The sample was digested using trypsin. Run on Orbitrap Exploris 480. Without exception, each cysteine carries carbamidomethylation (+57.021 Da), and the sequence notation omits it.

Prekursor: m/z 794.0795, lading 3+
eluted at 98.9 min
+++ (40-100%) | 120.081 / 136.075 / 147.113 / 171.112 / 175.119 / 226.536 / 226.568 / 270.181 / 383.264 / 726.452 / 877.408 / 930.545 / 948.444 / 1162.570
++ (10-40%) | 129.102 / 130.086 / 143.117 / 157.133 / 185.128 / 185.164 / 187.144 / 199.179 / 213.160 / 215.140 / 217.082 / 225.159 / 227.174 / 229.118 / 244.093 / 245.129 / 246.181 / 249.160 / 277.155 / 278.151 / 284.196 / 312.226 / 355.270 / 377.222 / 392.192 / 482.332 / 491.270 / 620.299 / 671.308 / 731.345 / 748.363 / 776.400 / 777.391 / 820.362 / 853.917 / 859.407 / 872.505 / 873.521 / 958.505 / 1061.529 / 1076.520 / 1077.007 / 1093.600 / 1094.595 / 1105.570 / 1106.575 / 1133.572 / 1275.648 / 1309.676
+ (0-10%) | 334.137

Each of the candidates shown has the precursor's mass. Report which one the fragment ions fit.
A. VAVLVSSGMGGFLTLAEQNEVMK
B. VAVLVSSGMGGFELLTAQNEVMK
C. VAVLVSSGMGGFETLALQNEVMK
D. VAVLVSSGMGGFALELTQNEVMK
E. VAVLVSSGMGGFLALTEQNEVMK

A fits best.

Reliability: firm, 99%
Fragment matches: 120.081 imm F | 948.444 y8 | 270.181 b3 | 171.112 b2 | 383.264 b4 | 877.408 y7 | 147.113 y1 | 1162.570 y10 | 1061.529 y9 | 129.102 y1-H2O | 278.151 y2 | 748.363 y6 | 187.144 LT-CO internal | 620.299 y5 | 284.196 AVL internal | 213.160 VL internal | 215.140 LT internal | 185.128 LA internal | 157.133 LA-CO internal | 130.086 y1-NH3 | 482.332 b5 | 185.164 VL-CO internal | 143.117 a2 | 958.505 b11 | 312.226 VLV internal | 355.270 a4 | 377.222 y3 | 1275.648 y11 | 731.345 y6-NH3 | 244.093 NE internal | 1106.575 b12 isotope | 229.118 EV internal | 1105.570 b12 | 853.917 y16-H2O^2+